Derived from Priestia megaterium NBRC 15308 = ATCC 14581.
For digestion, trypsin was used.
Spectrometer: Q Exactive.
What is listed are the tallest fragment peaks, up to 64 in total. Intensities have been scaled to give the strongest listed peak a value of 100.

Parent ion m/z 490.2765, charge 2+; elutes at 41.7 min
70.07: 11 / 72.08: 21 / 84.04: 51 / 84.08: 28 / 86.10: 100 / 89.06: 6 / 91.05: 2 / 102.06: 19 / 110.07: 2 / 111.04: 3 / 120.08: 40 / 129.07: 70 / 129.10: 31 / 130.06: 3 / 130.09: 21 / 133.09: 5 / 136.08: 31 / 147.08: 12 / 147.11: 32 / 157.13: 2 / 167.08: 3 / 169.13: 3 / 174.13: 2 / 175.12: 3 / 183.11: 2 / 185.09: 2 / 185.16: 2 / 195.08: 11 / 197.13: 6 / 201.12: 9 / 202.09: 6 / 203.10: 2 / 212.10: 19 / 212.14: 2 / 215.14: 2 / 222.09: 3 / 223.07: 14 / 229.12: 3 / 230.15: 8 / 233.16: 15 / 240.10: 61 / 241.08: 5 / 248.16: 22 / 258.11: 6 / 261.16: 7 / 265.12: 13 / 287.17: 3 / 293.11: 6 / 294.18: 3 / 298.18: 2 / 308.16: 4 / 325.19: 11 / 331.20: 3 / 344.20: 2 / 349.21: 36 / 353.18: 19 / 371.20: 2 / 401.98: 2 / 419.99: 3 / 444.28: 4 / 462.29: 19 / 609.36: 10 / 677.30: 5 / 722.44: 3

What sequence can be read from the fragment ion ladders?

The precursor at m/z 490.2765, charge 2+, has a neutral mass of 978.538 Da.

The y-ion series, read from the C-terminus, with a start of 19.018 (water plus a proton):
y1 147.11: +128.09 = K
y2 248.16: +101.05 = T
y3 349.21: +101.05 = T
y4 462.29: +113.08 = L/I
y5 609.36: +147.07 = F
y6 722.44: +113.08 = L/I
Between the last y ion and the whole peptide (MH+): 257.11 = a gap that fits A + W, or E + Q (order open)

Combined: <gap 257.11>LFLTTK. These steps give only the mass of each gap. Each L may be isoleucine.

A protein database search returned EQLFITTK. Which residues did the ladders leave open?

EQ weighs 257.101, for the gap of 257.11.
Its calculated mass is 978.539 Da, and the precursor gives 978.538.

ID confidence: firm
Interpreted peaks: 84.04 (imm E-H2O) | 84.08 (imm K-NH3) | 86.10 (imm L/I) | 102.06 (a1) | 120.08 (imm F) | 129.10 (y1-H2O) | 130.09 (y1-NH3) | 147.11 (y1) | 185.09 (int. TT-H2O) | 197.13 (int. IT-H2O) | 203.10 (int. TT) | 215.14 (int. IT) | 230.15 (y2-H2O) | 233.16 (int. LF-CO) | 240.10 (b2-H2O) | 241.08 (b2-NH3) | 248.16 (y2) | 258.11 (b2) | 261.16 (int. LF) | 331.20 (y3-H2O) | 349.21 (y3) | 353.18 (b3-H2O) | 444.28 (y4-H2O) | 462.29 (y4) | 609.36 (y5) | 722.44 (y6)